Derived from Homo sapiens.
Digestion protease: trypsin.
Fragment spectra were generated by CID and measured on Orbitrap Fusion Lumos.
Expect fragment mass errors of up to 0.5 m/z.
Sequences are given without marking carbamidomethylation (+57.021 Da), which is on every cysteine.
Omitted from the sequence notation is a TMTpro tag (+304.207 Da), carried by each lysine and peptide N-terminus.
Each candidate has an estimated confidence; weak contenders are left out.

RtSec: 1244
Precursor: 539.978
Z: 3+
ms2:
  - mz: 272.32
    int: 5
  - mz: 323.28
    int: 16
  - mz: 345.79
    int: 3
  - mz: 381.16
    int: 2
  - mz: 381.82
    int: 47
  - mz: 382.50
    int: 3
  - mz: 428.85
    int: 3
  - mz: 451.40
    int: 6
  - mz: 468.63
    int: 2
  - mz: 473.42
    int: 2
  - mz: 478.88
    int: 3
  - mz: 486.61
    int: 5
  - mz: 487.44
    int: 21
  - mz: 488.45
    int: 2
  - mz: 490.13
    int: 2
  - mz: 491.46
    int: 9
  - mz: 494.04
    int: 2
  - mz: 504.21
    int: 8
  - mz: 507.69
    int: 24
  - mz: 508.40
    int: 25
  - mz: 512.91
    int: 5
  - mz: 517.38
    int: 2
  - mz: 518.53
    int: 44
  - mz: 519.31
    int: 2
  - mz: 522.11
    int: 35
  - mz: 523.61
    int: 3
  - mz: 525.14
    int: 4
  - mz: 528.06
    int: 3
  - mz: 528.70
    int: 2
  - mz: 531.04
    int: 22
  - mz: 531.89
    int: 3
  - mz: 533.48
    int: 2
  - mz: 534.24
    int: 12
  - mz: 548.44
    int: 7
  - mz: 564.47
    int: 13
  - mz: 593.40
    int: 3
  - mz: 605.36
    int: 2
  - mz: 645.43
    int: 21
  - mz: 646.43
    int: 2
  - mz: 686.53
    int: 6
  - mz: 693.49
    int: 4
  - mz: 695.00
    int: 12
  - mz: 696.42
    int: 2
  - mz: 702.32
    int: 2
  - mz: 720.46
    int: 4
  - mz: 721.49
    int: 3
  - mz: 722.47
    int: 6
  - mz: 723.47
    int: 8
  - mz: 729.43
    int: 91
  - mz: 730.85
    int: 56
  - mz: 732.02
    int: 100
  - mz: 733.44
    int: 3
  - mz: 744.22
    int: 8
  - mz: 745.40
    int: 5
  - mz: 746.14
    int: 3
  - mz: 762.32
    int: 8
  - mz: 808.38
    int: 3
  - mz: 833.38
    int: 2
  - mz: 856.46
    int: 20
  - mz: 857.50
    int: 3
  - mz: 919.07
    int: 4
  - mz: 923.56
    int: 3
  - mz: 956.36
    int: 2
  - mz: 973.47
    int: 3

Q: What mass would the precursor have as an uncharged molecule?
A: 1616.912 Da, from (m/z − 1.00728) × 3.

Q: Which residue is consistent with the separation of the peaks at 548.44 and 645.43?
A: Here the gap is 96.99, a match for proline (P) with its residue mass of 97.05.

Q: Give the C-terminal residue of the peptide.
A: Lysine, i.e. K.

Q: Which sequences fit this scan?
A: ADRDPNPPK
Assignment confidence: 99%

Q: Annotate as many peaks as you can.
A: 381.82 = b4²⁺ | 487.44 = b6²⁺ | 645.43 = y3 | 856.46 = y5 | 323.28 = y3²⁺ | 564.47 = y7²⁺ | 534.24 = precursor-H2O³⁺ | 491.46 = b2 | 762.32 = b4 | 548.44 = y2 | 451.40 = y1 | 857.50 = y5 iso1 | 428.85 = y5²⁺ | 973.47 = b6 | 646.43 = y3 iso1

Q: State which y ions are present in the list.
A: y1, y2, y3, y5 and y7.

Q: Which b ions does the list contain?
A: b2, b4 and b6.